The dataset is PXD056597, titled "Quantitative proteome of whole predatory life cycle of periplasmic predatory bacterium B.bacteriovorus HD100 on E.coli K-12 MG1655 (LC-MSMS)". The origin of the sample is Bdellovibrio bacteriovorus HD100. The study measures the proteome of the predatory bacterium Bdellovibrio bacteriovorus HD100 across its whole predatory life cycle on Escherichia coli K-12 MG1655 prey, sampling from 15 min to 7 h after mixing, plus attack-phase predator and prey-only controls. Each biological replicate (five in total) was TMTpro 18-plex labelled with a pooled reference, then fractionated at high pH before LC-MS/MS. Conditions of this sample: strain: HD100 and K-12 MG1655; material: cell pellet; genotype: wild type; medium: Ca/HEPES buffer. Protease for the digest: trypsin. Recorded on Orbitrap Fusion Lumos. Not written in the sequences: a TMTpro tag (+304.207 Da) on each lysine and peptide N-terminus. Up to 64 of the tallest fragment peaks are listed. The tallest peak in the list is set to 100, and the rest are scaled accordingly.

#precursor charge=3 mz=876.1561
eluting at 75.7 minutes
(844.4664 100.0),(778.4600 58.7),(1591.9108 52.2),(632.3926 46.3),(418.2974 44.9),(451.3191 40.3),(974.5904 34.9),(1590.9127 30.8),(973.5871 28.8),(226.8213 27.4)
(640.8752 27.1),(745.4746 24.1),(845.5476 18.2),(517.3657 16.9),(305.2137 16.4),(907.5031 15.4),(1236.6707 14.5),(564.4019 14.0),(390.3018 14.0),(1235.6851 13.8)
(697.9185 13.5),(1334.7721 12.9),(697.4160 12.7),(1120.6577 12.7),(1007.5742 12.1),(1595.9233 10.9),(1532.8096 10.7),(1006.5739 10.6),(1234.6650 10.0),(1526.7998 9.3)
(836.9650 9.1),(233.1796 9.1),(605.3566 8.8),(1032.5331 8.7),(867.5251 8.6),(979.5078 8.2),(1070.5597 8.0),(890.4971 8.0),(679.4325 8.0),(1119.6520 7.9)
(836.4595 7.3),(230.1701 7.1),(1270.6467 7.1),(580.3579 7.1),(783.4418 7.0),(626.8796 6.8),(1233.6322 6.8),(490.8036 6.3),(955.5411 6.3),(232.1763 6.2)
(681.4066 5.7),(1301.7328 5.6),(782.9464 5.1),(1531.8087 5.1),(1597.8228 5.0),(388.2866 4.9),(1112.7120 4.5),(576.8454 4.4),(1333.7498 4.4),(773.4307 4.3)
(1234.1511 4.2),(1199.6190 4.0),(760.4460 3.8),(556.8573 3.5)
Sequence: KNEATGALYDFEDIK [0.99]
Monoisotopic mass: 2625.4472 Da
Intensity explained: 19%
Bond coverage: 10 of 14
Organism: Bdellovibrio bacteriovorus
Precursor neutral mass: 2625.446 Da
What each peak is: y1 451.32; y2 564.40; y3 679.43; y5 955.54; y6 1070.56; y7 1233.63; b3++ 490.80; b5++ 576.85; b6++ 605.36; b7++ 640.88; b8++ 697.42; b10++ 836.46; whole tag 305.21; b8++ isotope 697.92; b10++ isotope 836.97
Apparently also in the isolation window: LVDIVEPTEK (2+), giving b2 517.37; y2 580.36; b3 632.39; y3 681.41; b4 745.47; y4 778.46; y5 907.50; b6 973.59; y6 1006.57; y7 1119.65; y9 1333.75